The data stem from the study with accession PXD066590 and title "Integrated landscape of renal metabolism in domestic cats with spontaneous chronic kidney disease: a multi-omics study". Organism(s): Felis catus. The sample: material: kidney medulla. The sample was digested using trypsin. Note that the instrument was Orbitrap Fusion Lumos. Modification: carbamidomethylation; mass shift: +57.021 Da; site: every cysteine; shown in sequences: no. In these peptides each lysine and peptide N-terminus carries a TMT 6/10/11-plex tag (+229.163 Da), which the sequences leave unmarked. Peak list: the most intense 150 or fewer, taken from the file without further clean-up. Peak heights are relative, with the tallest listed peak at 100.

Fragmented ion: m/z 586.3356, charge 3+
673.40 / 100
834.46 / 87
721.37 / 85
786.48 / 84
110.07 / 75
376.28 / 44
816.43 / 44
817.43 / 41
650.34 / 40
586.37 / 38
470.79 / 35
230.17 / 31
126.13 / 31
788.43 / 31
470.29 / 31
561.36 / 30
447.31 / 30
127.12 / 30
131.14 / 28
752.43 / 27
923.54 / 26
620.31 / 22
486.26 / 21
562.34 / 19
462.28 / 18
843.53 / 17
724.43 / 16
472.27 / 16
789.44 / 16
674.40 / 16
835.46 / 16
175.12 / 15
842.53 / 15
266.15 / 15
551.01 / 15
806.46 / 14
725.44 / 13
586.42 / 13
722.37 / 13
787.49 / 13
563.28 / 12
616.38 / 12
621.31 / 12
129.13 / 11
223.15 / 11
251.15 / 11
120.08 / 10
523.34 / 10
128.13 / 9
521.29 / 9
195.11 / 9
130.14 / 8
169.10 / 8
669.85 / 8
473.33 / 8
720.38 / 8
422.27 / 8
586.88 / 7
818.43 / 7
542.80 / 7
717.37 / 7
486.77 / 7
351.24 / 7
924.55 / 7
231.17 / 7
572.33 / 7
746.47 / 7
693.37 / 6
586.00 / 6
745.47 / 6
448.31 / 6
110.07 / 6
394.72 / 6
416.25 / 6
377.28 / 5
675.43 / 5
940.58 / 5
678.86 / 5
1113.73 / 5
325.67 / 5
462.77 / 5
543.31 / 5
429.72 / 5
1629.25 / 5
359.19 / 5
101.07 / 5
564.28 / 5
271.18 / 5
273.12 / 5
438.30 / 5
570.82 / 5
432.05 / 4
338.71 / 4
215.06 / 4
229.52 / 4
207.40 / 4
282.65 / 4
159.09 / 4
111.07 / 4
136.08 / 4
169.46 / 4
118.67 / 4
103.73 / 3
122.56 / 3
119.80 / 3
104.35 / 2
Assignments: y6 (673.40), b5 (834.46), b4 (721.37), y7 (786.48), imm. H (110.07), b3 (650.34), intact tag (230.17), reporter (126.13), reporter (127.12), reporter (131.14), y8 (923.54), b6^2 (486.26), y8^2 (462.28), y6 isotope (674.40), b5 isotope (835.46), y1 (175.12), a5 (806.46), b4 isotope (722.37), y7 isotope (787.49), y5 (616.38), reporter (129.13), internal LH-28 (223.15), internal LH (251.15), reporter (128.13), b2 (521.29), reporter (130.14), b10-18^2 (669.85), b7^2 (542.80), b6^2 isotope (486.77), y8 isotope (924.55), intact tag isotope (231.17), a4 (693.37), b10^2 (678.86), y8^2 isotope (462.77), imm. Q (101.07), y2-17 (271.18), internal GSQ (273.12), imm. H isotope (111.07), imm. Y (136.08)
Peptide call: YQEALHLGSQLLR
Estimated confidence: 99%
Elemental formula: C76[13C]4H130N21[15N]O22
Precursor mass error: +0.9 ppm
Intensity explained: 53%
From protein: PCI domain-containing protein (PSMD11, A0ABI7XZ17)
Measured neutral mass: 1755.985 Da
Residues whose order the peaks leave open: Y1-Q2, S9-Q10